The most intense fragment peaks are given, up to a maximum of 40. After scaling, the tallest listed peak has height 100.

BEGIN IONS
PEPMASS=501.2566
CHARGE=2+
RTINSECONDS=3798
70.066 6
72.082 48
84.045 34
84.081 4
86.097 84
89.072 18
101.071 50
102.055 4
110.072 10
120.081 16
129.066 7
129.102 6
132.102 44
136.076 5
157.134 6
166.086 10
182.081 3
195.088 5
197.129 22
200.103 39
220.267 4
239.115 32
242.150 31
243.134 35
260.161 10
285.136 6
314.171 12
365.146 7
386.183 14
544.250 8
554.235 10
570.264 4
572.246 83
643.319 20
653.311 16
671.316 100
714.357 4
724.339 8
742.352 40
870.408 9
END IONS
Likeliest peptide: THFDAVAQI 0.99
PTMs: none | Calculated mass: 1000.4978 Da | Precursor mass error: +0.9 ppm | Protein match: Matrix metalloproteinase-17 (MMP17, Q9ULZ9) | Residues: 334-342 | Species: Homo sapiens | Stretches of unproven order: T1-H2, D4-A5
Labelled peaks:
b6 671.32
imm. L/I 86.10
b5 572.25
imm. Q 101.07
imm. V 72.08
y1 132.10
b7 742.35
int AQ 200.10
y2-NH3 243.13
imm. Q-NH3 84.05
b2 239.12
y2-H2O 242.15
a6 643.32
imm. F 120.08
b6-H2O 653.31
b3 386.18
y3-NH3 314.17
b5-H2O 554.24
imm. H 110.07
y2 260.16
b8 870.41
a5 544.25
b7-H2O 724.34
int HF 285.14
a7 714.36

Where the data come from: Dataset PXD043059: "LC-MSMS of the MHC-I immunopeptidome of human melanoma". The sample comes from Homo sapiens. Digestion: none; peptides measured without protease treatment. MS instrument: orbitrap.